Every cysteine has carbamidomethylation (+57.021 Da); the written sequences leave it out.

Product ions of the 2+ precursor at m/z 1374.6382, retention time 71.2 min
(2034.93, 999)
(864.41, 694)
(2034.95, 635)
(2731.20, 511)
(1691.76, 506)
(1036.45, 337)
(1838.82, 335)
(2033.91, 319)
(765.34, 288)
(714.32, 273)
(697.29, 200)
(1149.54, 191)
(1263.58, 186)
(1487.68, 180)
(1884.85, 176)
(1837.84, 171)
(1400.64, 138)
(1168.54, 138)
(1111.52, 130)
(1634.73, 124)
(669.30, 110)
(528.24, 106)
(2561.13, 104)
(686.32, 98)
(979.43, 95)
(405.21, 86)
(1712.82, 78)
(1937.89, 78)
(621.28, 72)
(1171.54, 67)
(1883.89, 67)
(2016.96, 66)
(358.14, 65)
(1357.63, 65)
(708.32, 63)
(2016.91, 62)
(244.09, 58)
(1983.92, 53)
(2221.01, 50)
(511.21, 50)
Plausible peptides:
#1 AVQDNWPVFGFSHNLGDVGSSETER (very strong, 99%)
Modified residues: none | Formula: C120H174N34O41 | Theoretical neutral mass: 2747.2576 Da | Mass error: +1.6 ppm | Matched intensity: 66% | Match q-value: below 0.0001 | From protein: Glutaminase GtaA (SMACR_06286, A0A8S8ZZ04) | Species: Sordaria macrospora | Precursor neutral mass: 2747.262 Da | Stretches of unproven order: A1-N5, S21-E22, T23-R25
Annotated peaks: y8 (864.41), y19 (2034.95), y16 (1691.76), y10 (1036.45), y17 (1838.82), y7 (765.34), b6 (714.32), b6-NH3 (697.29), y11 (1149.54), y12 (1263.58), y14 (1487.68), b17 (1884.85), y13 (1400.64), y15 (1634.73), b5 (528.24), y23-NH3 (2561.13), a6 (686.32), y9 (979.43), y3 (405.21), b15 (1712.82), y18 (1937.89), y5 (621.28), QDN internal (358.14), y6 (708.32), QD internal (244.09), b18 (1983.92), y20 (2221.01), b5-NH3 (511.21)

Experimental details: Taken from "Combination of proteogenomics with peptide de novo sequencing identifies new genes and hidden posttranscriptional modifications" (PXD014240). Organism: Sordaria macrospora. Sample conditions: strain: R19027 (wild type); genotype: wild type; genome: PRJNA391581; material: mycelium; time: 7 days; medium: BMM liquid medium; method: trypsin digestion, pH 8. Proteolytic enzyme: trypsin.